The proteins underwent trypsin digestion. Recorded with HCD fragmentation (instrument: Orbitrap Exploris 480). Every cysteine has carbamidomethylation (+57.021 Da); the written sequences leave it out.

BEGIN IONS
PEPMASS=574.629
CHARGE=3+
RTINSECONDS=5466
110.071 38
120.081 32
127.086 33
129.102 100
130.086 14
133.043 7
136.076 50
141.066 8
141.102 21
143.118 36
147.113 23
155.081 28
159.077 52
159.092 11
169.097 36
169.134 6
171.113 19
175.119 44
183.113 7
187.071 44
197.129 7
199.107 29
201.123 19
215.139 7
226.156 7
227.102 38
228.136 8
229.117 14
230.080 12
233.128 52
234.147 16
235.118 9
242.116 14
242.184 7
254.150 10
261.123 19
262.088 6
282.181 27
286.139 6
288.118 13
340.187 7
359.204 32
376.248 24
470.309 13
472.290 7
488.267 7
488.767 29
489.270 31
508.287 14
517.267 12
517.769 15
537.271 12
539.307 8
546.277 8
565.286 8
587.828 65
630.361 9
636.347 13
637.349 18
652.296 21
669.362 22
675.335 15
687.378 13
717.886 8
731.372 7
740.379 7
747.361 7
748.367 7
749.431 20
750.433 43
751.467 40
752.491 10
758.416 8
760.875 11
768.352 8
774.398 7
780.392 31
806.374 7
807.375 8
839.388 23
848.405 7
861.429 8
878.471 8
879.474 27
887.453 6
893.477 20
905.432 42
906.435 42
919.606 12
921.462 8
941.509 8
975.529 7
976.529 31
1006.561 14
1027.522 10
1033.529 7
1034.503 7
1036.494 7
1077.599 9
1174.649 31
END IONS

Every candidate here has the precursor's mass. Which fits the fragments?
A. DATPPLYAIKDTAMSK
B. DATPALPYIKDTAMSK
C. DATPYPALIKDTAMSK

Answer: C
Matched b and y ions per candidate: 10 for A, 10 for B and 15 for C.

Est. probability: 99%
Peak labels: y(1)-H2O (129.10), y(1)-NH3 (130.09), imm Y (136.08), y(1) (147.11), a(2) (159.08), b(2) (187.07), y(2) (234.15), int PAL (282.18), b(3) (288.12), y(5) (537.27), y(10)^2+ (539.31), y(11)^2+ (587.83), y(6) (652.30), y(12)^2+ (669.36), y(13)^2+ (717.89), y(7) (780.39), y(8) (893.48), y(9) (1006.56), y(10) (1077.60), y(11) (1174.65)
Probably co-isolated: IDFVGELNDK, charge 2, m/z 575.29; its peaks: b(2) (229.12), y(4) (489.27), y(6) (675.34), b(7) (774.40), y(8) (921.46), y(9) (1036.49)